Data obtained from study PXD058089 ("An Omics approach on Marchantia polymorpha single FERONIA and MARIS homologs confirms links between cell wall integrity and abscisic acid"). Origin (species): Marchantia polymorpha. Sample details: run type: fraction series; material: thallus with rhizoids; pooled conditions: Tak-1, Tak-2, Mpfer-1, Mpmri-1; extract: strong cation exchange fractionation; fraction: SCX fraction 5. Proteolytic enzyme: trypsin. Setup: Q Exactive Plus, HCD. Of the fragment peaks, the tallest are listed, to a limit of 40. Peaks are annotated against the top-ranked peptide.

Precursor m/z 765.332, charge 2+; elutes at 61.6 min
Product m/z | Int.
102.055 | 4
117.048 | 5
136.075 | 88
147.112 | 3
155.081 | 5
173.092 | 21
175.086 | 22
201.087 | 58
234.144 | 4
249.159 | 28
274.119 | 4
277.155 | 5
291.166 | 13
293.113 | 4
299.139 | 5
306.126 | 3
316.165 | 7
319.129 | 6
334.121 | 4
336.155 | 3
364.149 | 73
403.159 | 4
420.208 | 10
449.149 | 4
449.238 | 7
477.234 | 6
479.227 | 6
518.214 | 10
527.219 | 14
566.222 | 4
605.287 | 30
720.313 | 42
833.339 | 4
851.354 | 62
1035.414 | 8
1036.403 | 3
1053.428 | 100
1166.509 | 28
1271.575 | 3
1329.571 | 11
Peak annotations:
147.112: y1
234.144: y2
291.166: y3
420.208: y4
605.287: y6
720.313: y7
851.354: y8
1053.428: y9
527.219: y9 2+
1166.509: y10
1329.571: y11
201.087: b2
364.149: b3
477.234: b4
833.339: y8-H2O
1035.414: y9-H2O
1036.403: y9-NH3
518.214: y9-H2O 2+
173.092: a2
336.155: a3
449.238: a4
249.159: internal YI-CO
277.155: internal YI
293.113: internal EY
306.126: internal W(ox)M-CO
316.165: internal IW(ox)
334.121: internal W(ox)M
449.149: internal W(ox)MD
479.227: internal YIW(ox)
102.055: immonium E
136.075: immonium Y
Ranked matches: {"AEYIW(ox)MDGQEGSK": 0.55, "AEYIWM(ox)DGQEGSK": 0.45}
Same sequence; the site is what is uncertain.